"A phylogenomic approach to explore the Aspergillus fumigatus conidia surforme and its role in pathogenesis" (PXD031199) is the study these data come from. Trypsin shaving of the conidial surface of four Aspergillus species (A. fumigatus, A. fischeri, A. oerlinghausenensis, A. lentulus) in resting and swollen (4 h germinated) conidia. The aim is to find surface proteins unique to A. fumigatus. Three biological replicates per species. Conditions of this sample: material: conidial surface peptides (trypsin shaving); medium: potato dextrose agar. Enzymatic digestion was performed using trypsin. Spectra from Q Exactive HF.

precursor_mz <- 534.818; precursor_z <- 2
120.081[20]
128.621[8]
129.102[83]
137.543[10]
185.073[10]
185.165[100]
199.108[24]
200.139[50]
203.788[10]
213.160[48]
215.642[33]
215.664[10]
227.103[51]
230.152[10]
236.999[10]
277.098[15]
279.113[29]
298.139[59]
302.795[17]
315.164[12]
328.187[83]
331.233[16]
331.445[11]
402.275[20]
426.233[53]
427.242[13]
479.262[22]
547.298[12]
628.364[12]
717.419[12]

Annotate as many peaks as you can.
y3+	331.233
y4+	402.275
y6+	628.364
b2+	213.160
b3+	328.187
a2+	185.165
int PEA	298.139
int PEAK	426.233

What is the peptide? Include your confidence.
IVDIPEAKAL
Certainty: very strong

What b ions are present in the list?
b2 and b3.

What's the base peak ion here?
m/z 185.165: a2+, the first 2 residues (IV), charge 1+, minus CO.

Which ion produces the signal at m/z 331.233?
Ion: y3+. m/z: 331.233. Corresponds to the last 3 residues (KAL), charge 1+.

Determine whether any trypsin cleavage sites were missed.
The missed-cleavage count is 1, with no cut after K8.